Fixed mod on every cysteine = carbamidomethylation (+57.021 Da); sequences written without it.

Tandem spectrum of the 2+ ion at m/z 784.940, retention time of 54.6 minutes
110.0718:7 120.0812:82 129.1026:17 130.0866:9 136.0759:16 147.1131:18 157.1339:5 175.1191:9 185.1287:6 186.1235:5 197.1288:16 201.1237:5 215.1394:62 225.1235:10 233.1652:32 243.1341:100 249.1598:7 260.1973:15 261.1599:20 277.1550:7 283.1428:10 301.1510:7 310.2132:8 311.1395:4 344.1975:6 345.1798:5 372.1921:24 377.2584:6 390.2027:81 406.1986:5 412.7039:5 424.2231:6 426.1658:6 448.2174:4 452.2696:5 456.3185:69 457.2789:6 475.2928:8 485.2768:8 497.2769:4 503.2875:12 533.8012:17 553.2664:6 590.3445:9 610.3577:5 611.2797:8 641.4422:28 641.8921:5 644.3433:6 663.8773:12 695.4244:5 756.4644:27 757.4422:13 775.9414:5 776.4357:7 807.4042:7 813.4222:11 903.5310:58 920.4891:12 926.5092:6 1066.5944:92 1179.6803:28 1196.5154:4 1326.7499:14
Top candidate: ELFIYFDGKPVIK (prob. 99%)
Calculated mass: 1567.8650 Da
Cleavages seen: 9 of 12
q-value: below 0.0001
Protein's organism: Photorhabdus laumondii
Measured neutral mass: 1567.865 Da
Annotation:
110.0718 7 ?
120.0812 82 F immonium
129.1026 17 y(1)-18
130.0866 9 y(1)-17
136.0759 16 Y immonium
147.1131 18 y(1)
157.1339 5 ?
175.1191 9 ?
185.1287 6 ?
186.1235 5 GK internal
197.1288 16 PV internal
201.1237 5 ?
215.1394 62 a(2)
225.1235 10 b(2)-18
233.1652 32 LF-28 internal
243.1341 100 b(2)
249.1598 7 IY-28 internal
260.1973 15 y(2)
261.1599 20 LF internal
277.1550 7 IY internal
283.1428 10 YF-28 internal
301.1510 7 DGK internal
310.2132 8 PVI internal
311.1395 4 YF internal
344.1975 6 ?
345.1798 5 ?
372.1921 24 b(3)-18
377.2584 6 ?
390.2027 81 b(3)
406.1986 5 ?
412.7039 5 ?
424.2231 6 FIY internal
426.1658 6 YFD internal
448.2174 4 FDGK internal
452.2696 5 y(8)^2
456.3185 69 y(4)
457.2789 6 ?
475.2928 8 a(4)
485.2768 8 b(4)-18
497.2769 4 ?
503.2875 12 b(4)
533.8012 17 y(9)^2
553.2664 6 ?
590.3445 9 y(10)^2
610.3577 5 ?
611.2797 8 ?
641.4422 28 y(6)
641.8921 5 ?
644.3433 6 ?
663.8773 12 y(11)^2
695.4244 5 ?
756.4644 27 y(7)
757.4422 13 ?
775.9414 5 prec-18^2
776.4357 7 prec-18^2 13C
807.4042 7 ?
813.4222 11 b(6)
903.5310 58 y(8)
920.4891 12 ?
926.5092 6 ?
1066.5944 92 y(9)
1179.6803 28 y(10)
1196.5154 4 ?
1326.7499 14 y(11)

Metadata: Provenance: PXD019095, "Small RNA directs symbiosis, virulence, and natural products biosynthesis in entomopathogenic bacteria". Organism(s): Photorhabdus laumondii. The digestion used trypsin. Which instrument? Q Exactive.